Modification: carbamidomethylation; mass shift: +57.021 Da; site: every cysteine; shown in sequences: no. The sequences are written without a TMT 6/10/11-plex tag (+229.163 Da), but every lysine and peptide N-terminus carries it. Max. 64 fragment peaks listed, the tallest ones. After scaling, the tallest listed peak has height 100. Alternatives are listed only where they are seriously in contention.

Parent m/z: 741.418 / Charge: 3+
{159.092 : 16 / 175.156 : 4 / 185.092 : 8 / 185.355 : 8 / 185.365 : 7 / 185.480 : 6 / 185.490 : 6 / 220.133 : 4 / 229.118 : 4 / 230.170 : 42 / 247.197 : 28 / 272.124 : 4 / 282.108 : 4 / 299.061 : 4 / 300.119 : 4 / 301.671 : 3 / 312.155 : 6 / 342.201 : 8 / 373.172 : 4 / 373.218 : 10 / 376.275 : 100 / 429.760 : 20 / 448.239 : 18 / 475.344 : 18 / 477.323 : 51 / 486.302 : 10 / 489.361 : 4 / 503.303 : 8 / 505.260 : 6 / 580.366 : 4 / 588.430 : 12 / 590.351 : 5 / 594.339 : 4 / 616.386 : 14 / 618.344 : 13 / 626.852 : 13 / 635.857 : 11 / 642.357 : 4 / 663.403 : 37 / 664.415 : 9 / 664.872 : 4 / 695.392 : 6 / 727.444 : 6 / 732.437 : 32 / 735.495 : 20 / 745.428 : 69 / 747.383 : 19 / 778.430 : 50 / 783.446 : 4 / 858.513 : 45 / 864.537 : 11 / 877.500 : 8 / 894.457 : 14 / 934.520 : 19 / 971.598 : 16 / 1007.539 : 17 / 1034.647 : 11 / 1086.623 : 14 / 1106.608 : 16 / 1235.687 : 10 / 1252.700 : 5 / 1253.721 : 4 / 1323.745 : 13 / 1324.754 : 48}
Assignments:
376.275  y1 +K
477.323  y2 +T
663.403  y3 +W
778.430  y4 +D
877.500  y5 +V
934.520  y6 +G
503.303  b3 +TTA
616.386  b4 +L
745.428  b5 +E
858.513  b6 +I
971.598  b7 +L
1086.623  b8 +D
229.118  LD internal
272.124  GVD internal
342.201  ILD internal
373.172  TGVD internal
159.092  imm(W)
230.170  intact tag
Suggested sequence: TTALEILDTTGVDWTK (confidence 0.99)
PTMs: only the fixed ones | Molecular formula: C94[13C]8H166N20[15N]2O32 | Calculated monoisotopic mass: 2221.2248 Da | Matched intensity: 51% | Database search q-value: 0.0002 | Species: Oceanidesulfovibrio marinus | Measured neutral mass: 2221.232 Da | Order taken from the database: T1-A3

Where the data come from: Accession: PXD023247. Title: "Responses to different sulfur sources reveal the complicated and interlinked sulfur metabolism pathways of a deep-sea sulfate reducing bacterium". Source species: Oceanidesulfovibrio marinus. The sample: run type: fraction series; strain: CS1; material: cells. The sample was digested using trypsin. Instrument: Q Exactive Plus (fragmentation by HCD).